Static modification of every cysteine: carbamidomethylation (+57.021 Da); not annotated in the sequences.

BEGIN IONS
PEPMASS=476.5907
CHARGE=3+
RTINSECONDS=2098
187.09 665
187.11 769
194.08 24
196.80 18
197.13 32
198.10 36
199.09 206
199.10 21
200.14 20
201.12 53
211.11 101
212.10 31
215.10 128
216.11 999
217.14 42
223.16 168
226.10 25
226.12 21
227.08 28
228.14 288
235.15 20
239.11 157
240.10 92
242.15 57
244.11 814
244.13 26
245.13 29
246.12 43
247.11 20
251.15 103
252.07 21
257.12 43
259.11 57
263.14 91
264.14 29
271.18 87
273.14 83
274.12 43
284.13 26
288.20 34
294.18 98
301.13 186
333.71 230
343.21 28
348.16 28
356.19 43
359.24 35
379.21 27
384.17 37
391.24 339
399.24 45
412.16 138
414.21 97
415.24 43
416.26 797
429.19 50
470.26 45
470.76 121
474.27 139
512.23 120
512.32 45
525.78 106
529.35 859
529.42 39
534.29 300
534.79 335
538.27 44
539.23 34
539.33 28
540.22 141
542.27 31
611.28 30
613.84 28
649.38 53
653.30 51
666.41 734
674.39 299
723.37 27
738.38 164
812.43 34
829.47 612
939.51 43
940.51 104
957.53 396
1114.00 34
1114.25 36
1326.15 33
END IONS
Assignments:
y2 +LR	288.20
y3 +A	359.24
y4 +G	416.26
y5 +I	529.35
y6 +H	666.41
y6++	333.71
y7 +Y	829.47
y7++	415.24
y8 +Q	957.53
b2 +GW	244.11
y2-NH3	271.18
y4-NH3	399.24
y5-NH3	512.32
y6-NH3	649.38
y8-NH3	940.51
y8-NH3++	470.76
y9-NH3++	534.79
b2-H2O	226.10
a2	216.11
int(VQ-CO)	200.14
int(HI-CO)	223.16
int(VQ)	228.14
int(IGA)	242.15
int(HI)	251.15
int(QQ)	257.12
int(YH-CO)	273.14
int(YH)	301.13
int(VQQ)	356.19
int(HIGA)	379.21
int(WVQ)	414.21
int(QYH)	429.19
int(WVQQ)	542.27
Best match: GWVQQYHIGALR (confident)
Modifications: none
Mass error: +2.3 ppm
Matched intensity: 59%

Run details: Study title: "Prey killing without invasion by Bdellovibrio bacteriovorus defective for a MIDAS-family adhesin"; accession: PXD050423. Proteins were subjected to digestion with trypsin. How were the spectra acquired? On Q Exactive, using HCD.